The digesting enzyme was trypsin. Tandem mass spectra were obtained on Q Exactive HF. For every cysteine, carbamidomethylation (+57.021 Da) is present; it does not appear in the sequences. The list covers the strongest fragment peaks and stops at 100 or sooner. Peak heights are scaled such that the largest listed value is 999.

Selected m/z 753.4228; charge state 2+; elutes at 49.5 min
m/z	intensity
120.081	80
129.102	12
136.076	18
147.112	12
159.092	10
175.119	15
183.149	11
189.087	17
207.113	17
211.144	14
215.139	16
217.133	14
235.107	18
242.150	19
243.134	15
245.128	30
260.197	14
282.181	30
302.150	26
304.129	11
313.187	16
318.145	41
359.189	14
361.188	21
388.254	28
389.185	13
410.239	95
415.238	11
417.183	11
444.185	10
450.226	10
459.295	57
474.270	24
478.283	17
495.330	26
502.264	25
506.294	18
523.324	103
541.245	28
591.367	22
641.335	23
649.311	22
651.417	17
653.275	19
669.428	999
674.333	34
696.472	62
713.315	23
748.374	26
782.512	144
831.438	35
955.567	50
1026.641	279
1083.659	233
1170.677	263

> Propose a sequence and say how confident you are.
#1 TSFSGPFIPLAQLK	high, 99%

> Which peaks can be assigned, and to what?
669.428 -> y6; 1026.641 -> y9; 1170.677 -> y11; 1083.659 -> y10; 782.512 -> y7; 523.324 -> PLAQL internal; 410.239 -> PLAQ internal; 120.081 -> Imm-F; 459.295 -> y4; 318.145 -> b3-H2O; 245.128 -> PF internal; 282.181 -> PLA internal; 388.254 -> y3; 302.150 -> GPF internal; 242.150 -> QL internal; 235.107 -> SF internal; 189.087 -> b2; 207.113 -> SF-CO internal; 313.187 -> LAQ internal; 217.133 -> PF-CO internal; 211.144 -> IP internal; 260.197 -> y2; 129.102 -> y1-H2O; 147.112 -> y1; 183.149 -> IP-CO internal

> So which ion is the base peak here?
Identity of m/z 669.428: y6 - the last 6 residues (PLAQLK), charge 1+.

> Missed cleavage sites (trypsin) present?
No, none.

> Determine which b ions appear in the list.
b2.

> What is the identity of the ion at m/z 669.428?
The peak at m/z 669.428 comes from y6, that is, the last 6 residues (PLAQLK), charge 1+.